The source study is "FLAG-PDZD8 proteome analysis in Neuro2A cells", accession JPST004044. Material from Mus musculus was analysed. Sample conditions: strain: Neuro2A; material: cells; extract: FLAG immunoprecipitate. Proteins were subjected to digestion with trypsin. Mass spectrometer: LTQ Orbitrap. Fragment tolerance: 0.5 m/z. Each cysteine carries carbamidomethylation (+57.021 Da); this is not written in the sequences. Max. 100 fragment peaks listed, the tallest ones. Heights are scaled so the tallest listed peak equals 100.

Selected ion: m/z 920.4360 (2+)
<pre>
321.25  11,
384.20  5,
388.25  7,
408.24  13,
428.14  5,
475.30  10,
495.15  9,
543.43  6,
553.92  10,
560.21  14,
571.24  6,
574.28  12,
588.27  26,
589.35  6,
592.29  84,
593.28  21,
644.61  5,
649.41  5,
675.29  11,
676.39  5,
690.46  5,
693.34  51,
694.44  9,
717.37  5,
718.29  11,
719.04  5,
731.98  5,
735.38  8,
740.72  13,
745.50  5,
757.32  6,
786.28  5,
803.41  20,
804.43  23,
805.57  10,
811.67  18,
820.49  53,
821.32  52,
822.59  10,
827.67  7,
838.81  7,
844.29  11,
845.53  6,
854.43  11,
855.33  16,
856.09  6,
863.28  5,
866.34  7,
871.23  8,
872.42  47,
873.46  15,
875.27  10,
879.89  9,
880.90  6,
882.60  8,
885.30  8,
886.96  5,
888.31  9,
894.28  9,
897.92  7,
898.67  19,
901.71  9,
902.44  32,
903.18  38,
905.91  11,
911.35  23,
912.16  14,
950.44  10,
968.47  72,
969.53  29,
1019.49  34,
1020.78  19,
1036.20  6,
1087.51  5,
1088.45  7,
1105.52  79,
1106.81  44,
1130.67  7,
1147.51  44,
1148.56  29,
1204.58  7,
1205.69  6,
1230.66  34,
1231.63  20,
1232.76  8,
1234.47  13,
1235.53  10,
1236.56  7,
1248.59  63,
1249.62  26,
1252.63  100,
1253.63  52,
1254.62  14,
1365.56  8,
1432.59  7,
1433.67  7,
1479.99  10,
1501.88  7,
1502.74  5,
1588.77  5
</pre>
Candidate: SLCNIFHFQTPSSSSK
Conf.: very high, 99%
Theoretical neutral mass: 1838.8621 Da
Error: -2.5 ppm
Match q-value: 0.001
Measured neutral mass: 1838.857 Da
Fragment annotation: 321.25 y3 | 408.24 y4 | 495.15 y5 | 592.29 y6 | 693.34 y7 | 968.47 y9 | 1105.52 y10 | 1252.63 y11 | 1365.56 y12 | 820.49 y14^2+ | 475.30 b4 | 588.27 b5 | 735.38 b6 | 872.42 b7 | 1019.49 b8 | 1147.51 b9 | 1248.59 b10 | 1432.59 b12 | 675.29 y7-H2O | 803.41 y8-H2O | 950.44 y9-H2O | 1087.51 y10-H2O | 1088.45 y10-NH3 | 571.24 b5-NH3 | 717.37 b6-H2O | 718.29 b6-NH3 | 854.43 b7-H2O | 855.33 b7-NH3 | 1230.66 b10-H2O | 1588.77 b14-H2O | 560.21 a5 | 574.28 y6-H2O or b9^2+ | 911.35 precursor-H2O^2+ | 589.35 b5 13C | 593.28 y6 13C | 694.44 y7 13C | 873.46 b7 13C | 969.53 y9 13C | 1148.56 b9 13C | 1231.63 b10-H2O 13C | 1249.62 b10 13C | 1253.63 y11 13C | 1433.67 b12 13C